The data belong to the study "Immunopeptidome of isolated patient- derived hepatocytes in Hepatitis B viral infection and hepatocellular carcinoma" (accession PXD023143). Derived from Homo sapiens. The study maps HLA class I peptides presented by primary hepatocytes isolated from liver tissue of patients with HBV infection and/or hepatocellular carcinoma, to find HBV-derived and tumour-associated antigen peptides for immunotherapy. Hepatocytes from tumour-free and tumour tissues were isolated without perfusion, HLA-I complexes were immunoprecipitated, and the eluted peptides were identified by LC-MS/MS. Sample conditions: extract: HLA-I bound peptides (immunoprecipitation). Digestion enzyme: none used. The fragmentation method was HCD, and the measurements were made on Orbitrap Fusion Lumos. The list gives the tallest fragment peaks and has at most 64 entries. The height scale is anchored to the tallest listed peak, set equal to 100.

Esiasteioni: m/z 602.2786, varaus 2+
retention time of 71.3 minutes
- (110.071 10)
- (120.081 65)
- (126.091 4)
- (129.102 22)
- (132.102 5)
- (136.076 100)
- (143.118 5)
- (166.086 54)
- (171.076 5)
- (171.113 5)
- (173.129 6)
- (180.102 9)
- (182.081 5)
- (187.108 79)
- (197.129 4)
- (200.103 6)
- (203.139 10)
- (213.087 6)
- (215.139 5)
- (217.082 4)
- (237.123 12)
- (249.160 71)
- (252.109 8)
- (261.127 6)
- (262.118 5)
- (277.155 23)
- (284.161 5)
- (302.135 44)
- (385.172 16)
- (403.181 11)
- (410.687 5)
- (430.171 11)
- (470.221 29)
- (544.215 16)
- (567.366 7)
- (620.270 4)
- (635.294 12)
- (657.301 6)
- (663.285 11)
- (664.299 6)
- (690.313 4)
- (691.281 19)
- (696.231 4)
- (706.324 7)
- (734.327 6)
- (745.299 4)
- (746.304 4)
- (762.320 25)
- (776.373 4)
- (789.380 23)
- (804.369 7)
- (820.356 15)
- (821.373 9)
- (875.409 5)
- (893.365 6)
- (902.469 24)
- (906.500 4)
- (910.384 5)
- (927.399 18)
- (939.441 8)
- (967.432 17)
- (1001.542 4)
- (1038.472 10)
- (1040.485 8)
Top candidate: YLYEHNFAF (prob. 99%)
Modified residues: none | Theoretical neutral mass: 1202.5397 Da | Intensity explained: 49% | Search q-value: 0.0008 | Protein's organism: Homo sapiens | Measured neutral mass: 1202.543 Da | Order taken from the database: Y3-E4
Peaks accounted for: y1 166.09, y2 237.12, y5 635.29, y7 927.40, y8 1040.49, b2 277.16, b5 706.32, b6 820.36, b6++ 410.69, b7 967.43, b8 1038.47, a2 249.16, a7 939.44, int. HN 252.11, int. NF 262.12, int. YEH 430.17, int. YEHN 544.22, imm. H 110.07, imm. F 120.08, imm. Y 136.08